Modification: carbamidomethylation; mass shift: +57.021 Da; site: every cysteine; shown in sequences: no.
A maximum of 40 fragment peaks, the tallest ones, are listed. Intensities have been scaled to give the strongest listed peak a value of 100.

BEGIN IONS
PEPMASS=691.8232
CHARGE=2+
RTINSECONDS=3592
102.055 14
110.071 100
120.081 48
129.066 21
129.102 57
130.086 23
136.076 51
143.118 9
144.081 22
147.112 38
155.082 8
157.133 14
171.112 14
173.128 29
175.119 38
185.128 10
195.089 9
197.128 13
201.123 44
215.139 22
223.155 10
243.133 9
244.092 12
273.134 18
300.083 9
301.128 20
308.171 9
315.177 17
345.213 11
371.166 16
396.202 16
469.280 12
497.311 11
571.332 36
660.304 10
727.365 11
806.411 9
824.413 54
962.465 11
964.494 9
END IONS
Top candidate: GADSDIPFGSTTSK
Conf.: 0.90
Other contenders: n/a
Chemical formula: C58H91N15O24
Theoretical neutral mass: 1381.6361 Da
Mass error: -3.1 ppm
Backbone bonds with an ion: 5 of 13
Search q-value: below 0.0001
Ion assignments: 147.112 = y1; 727.365 = y7; 824.413 = y8; 129.066 = b2; 244.092 = b3; 129.102 = y1-H2O; 130.086 = y1-NH3; 120.081 = Imm-F

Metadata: Species: Schistosoma mansoni. The sample: material: male posterior third (back end); time: adult, 45 days after mouse infection; sex: male. Protein digestion was performed with trypsin.